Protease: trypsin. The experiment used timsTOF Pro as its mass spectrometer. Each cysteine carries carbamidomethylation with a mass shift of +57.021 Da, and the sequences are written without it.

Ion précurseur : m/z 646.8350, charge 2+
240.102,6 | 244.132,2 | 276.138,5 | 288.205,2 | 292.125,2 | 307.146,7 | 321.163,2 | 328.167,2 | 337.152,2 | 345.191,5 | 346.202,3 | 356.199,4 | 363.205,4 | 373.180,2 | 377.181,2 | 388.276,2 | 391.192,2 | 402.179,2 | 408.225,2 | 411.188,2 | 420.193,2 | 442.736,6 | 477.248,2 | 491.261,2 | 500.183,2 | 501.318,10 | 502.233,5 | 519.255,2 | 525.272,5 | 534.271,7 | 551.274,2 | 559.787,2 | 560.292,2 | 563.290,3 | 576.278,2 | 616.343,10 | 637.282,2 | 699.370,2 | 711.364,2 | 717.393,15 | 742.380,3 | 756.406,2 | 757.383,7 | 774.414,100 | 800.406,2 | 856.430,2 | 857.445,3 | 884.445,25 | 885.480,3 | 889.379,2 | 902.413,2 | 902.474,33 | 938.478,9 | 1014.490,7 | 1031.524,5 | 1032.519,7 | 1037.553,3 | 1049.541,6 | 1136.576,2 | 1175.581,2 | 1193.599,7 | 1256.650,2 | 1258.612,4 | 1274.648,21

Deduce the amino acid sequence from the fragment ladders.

The precursor, m/z 646.8350 with charge state 2+, has neutral mass 1291.655 Da.

y series, read from the C-terminus, beginning at water plus a proton (19.018):
y2 288.205: +269.187 = possibly L/I + R (order not shown)
y4 501.318: +213.113 = possibly G + R, or N + V (order not shown)
y5 616.343: +115.025 = D
y6 717.393: +101.050 = T
y7 774.414: +57.021 = G
y8 902.474: +128.060 = Q
y9 1049.541: +147.067 = F
y10 1136.576: +87.035 = S
y11 1193.599: +57.023 = G
Last y -> MH+ (whole peptide): 99.06 = V

Beginning at a proton (1.007), read the b ions from the N-terminus:
b? 244.132: +243.125 = possibly D + K, or R + S (order not shown)
b? 519.255: +275.123 = possibly F + Q, or K + M(+15.99) (order not shown)
b? 576.278: +57.023 = G

What the steps support is VGSFQGTD<gap 213.113><gap 269.187>; they leave the rest open.

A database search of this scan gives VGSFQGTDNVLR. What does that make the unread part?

Gap 213.113 -> NV (213.111)
Gap 269.187 -> LR (269.185)
The peptide's calculated mass is 1291.652 Da.

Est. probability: 0.99
Ion assignments: y2 = 288.205, y4 = 501.318, y5 = 616.343, y6 = 717.393, y7 = 774.414, y8 = 902.474, y9 = 1049.541, y9(2+) = 525.272, y10 = 1136.576, y11 = 1193.599, b3 = 244.132, b5 = 519.255, b6 = 576.278, y7-H2O = 756.406, y7-NH3 = 757.383, y8-H2O(2+) = 442.736, y9-H2O = 1031.524, y9-NH3 = 1032.519, y10-H2O(2+) = 559.787, y11-H2O = 1175.581, b5-NH3 = 502.233, b9-NH3 = 889.379, a5 = 491.261, internal FQ = 276.138, internal GSFQ = 420.193, y10-H2O(2+) isotope = 560.292
Probable co-eluting peptide: QQVYQLGGICK, 2+, precursor 647.34. Ions: y2 = 307.146, y4 = 477.248, y5 = 534.271, y8 = 938.478, y9 = 1037.553